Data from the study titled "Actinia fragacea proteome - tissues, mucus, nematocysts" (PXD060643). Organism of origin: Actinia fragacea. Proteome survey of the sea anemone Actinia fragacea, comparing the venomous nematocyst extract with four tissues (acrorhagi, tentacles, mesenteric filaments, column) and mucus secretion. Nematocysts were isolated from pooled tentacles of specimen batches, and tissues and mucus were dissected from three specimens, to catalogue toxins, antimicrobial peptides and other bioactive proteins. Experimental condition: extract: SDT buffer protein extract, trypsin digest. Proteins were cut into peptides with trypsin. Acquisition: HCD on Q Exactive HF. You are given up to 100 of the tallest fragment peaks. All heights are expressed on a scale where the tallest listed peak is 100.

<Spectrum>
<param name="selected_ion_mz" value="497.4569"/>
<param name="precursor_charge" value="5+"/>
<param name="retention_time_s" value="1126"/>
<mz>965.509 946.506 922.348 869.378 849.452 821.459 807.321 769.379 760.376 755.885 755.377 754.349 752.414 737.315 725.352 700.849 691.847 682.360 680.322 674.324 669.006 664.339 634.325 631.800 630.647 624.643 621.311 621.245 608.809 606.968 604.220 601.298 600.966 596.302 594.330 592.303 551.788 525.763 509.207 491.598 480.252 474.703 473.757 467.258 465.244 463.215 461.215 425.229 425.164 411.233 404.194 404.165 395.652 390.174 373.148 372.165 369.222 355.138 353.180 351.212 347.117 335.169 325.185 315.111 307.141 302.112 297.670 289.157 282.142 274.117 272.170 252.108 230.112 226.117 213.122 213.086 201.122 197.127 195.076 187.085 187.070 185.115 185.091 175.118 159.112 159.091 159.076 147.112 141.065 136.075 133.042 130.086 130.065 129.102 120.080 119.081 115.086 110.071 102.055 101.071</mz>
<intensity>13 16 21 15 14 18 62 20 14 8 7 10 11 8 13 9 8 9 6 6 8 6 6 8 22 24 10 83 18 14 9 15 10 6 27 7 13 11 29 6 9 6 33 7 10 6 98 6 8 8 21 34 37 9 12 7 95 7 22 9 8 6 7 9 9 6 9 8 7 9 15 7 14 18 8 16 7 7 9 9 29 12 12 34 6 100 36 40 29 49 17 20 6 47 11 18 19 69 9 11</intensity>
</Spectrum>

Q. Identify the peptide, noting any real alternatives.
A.
* TQRPQAPSVHNPSHPPSAPQPPR [99%]

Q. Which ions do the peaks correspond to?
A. {"y1": 175.118, "y2": 272.170, "y3": 369.222, "y3++": 185.115, "y5": 594.330, "y5++": 297.670, "y8": 849.452, "y8++": 425.229, "y9": 946.506, "y9++": 473.757, "y12++": 634.325, "b2": 230.112, "b6": 682.360, "b9": 965.509, "b10++": 551.788, "b11++": 608.809, "b13++": 700.849, "b14++": 769.379, "b17+++": 606.968, "b18+++": 630.647, "y3-H2O": 351.212, "y4-NH3": 480.252, "y5-NH3++": 289.157, "y9-NH3++": 465.244, "b2-NH3": 213.086, "b13-H2O++": 691.847, "b14-H2O++": 760.376, "int(PPS)": 282.142, "int(PPSA)": 353.180, "imm. Q": 101.071, "imm. H": 110.071}

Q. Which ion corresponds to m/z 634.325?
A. The ion observed at m/z 634.325 is y12++. It represents the last 12 residues (PSHPPSAPQPPR), charge 2+.

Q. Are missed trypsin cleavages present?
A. None were missed.